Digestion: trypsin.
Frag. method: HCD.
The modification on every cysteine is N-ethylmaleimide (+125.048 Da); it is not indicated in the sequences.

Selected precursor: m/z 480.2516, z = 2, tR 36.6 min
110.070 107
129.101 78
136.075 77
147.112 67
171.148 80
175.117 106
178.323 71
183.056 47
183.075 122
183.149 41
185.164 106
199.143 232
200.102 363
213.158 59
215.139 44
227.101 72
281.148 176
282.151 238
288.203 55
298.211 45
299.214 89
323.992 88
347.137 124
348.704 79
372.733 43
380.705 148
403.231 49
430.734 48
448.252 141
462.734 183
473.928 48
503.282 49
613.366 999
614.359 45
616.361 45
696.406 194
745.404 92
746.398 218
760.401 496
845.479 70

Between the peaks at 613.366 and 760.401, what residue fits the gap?
That is a gap of 147.035, so it matches methionine (M) with oxidation (residue mass 147.035).

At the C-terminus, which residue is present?
Arginine, i.e. R.

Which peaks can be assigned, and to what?
175.117 (y1) | 183.075 (b2-NH3) | 185.164 (int. IV-CO) | 200.102 (b2) | 213.158 (int. IV) | 347.137 (b3) | 348.704 (y6-CH4SO++) | 380.705 (y6++) | 403.231 (y3) | 448.252 (precursor-CH4SO++) | 613.366 (y5) | 696.406 (y6-CH4SO) | 760.401 (y6)

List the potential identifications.
AQM[Oxidation]PIVER
Probability: 0.98

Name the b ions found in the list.
b2 and b3.

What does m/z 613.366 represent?
That peak, m/z 613.366, is y5: the last 5 residues (PIVER), charge 1+.